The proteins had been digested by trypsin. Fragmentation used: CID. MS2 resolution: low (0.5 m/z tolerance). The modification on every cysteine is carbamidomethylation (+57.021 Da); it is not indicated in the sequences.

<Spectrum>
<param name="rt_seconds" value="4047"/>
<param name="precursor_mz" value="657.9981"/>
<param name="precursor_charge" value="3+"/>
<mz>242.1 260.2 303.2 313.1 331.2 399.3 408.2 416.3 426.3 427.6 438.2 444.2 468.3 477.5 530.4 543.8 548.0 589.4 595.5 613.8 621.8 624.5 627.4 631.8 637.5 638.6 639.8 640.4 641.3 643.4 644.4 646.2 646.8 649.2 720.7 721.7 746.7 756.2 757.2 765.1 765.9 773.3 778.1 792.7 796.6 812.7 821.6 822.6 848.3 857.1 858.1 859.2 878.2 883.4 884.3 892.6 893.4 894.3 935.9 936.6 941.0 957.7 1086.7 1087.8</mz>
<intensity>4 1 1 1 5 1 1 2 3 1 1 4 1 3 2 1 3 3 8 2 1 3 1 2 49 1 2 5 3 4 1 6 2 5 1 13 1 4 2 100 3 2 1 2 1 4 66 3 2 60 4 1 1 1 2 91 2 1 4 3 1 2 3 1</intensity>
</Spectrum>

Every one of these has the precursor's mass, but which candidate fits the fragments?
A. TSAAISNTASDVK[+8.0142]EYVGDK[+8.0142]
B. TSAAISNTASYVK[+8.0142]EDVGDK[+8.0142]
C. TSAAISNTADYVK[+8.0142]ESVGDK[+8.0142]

A, TSAAISNTASDVK[+8.0142]EYVGDK[+8.0142].

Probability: 99%
Explained peaks: 242.1 = b3-H2O | 331.2 = b4 | 444.2 = b5 | 477.5 = y8^2 | 589.4 = y5 | 595.5 = y17^3 | 624.5 = y18^3 | 721.7 = y13^2 | 765.1 = y14^2 | 821.6 = y15^2 | 857.1 = y16^2 | 892.6 = y17^2 | 935.9 = y18^2